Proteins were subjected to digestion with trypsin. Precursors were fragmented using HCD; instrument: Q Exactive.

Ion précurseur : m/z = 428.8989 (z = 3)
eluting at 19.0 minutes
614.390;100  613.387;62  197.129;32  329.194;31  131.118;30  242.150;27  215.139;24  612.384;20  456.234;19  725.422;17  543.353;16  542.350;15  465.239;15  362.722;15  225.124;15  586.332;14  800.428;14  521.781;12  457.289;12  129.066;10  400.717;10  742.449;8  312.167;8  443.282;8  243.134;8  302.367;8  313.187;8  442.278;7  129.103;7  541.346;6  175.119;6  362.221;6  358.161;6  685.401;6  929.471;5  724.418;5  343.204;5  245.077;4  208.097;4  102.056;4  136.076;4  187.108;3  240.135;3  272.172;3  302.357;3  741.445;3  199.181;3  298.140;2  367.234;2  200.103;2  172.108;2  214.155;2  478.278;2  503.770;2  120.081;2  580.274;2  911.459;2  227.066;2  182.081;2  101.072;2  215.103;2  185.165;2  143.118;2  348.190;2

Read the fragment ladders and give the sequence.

Precursor (3+) at m/z 428.8989: neutral mass 1283.675 Da.

y ions, from the C-terminus, starting at water plus a proton (19.018):
y1 175.119: +156.101 = R
y2 272.172: +97.053 = P
y3 329.194: +57.022 = G
y4 457.289: +128.095 = K
y5 586.332: +129.043 = E
y6 685.401: +99.069 = V
y7 800.428: +115.027 = D
y8 929.471: +129.043 = E
Subtract the last y ion from the whole peptide (MH+): 355.21 = an unassigned stretch

So far the sequence reads <gap 355.21>EDVEKGPR, with masses in place of the unread parts.

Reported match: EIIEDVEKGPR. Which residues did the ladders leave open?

355.21 = EII (calculated 355.211)
Whole peptide: calculated 1283.672 Da, measured 1283.675.

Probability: 0.99
Peaks accounted for:
175.119: y1
272.172: y2
329.194: y3
457.289: y4
586.332: y5
685.401: y6
343.204: y6++
800.428: y7
400.717: y7++
929.471: y8
465.239: y8++
521.781: y9++
348.190: y9+++
243.134: b2
312.167: y3-NH3
911.459: y8-H2O
456.234: y8-H2O++
225.124: b2-H2O
102.056: a1
215.139: a2
358.161: int. IED